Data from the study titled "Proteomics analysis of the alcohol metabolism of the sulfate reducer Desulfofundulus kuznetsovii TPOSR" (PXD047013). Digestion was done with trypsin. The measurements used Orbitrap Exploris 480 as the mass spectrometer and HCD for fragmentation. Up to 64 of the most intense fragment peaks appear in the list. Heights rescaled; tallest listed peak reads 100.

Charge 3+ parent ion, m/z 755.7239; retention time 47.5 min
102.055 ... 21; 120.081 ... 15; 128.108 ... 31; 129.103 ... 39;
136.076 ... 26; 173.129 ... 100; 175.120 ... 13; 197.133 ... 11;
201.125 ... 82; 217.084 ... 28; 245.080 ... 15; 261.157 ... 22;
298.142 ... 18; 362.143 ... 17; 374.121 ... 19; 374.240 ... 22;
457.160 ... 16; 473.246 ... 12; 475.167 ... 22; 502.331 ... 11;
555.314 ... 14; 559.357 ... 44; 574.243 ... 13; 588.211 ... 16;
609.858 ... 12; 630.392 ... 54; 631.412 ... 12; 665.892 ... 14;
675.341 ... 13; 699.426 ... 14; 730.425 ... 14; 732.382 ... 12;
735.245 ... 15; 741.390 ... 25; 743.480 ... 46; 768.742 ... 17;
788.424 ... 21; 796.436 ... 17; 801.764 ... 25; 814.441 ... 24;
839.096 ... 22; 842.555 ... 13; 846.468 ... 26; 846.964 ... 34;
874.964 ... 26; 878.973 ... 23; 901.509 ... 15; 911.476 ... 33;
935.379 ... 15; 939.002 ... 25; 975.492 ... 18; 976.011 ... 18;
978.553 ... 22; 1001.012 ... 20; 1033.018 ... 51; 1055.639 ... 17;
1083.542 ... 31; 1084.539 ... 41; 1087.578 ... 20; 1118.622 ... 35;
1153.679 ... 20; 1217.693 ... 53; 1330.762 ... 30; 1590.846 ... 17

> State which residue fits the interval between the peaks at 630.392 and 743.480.
The difference is 113.088, which corresponds to leucine or isoleucine (L/I), residue mass 113.084.

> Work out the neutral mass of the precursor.
2264.150 Da; that is (m/z − 1.00728) times 3.

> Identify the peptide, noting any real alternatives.
VTDEETMEIVEM(ox)VLAGKLNK (99%)

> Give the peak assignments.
[(102.055, "imm(E)"), (129.103, "y1-H2O"), (173.129, "a2"), (201.125, "b2"), (217.084, "int. TD"), (245.080, "int. DE"), (261.157, "y2"), (298.142, "b3-H2O"), (374.121, "int. DEE"), (374.240, "y3"), (473.246, "int. MEIV"), (475.167, "int. TDEE"), (502.331, "y4"), (559.357, "y5"), (574.243, "b5"), (630.392, "y6"), (665.892, "y12++"), (730.425, "y13++"), (743.480, "y7"), (842.555, "y8"), (846.468, "y15++"), (846.964, "y15++ M+1"), (935.379, "b8"), (975.492, "y17++"), (1001.012, "y18-CH4SO++"), (1033.018, "y18++"), (1083.542, "y19++"), (1118.622, "y10"), (1217.693, "y11"), (1330.762, "y12"), (1590.846, "y14")]

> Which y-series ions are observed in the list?
y2, y3, y4, y5, y6, y7, y8, y10, y11, y12, y13, y14, y15, y17, y18 and y19.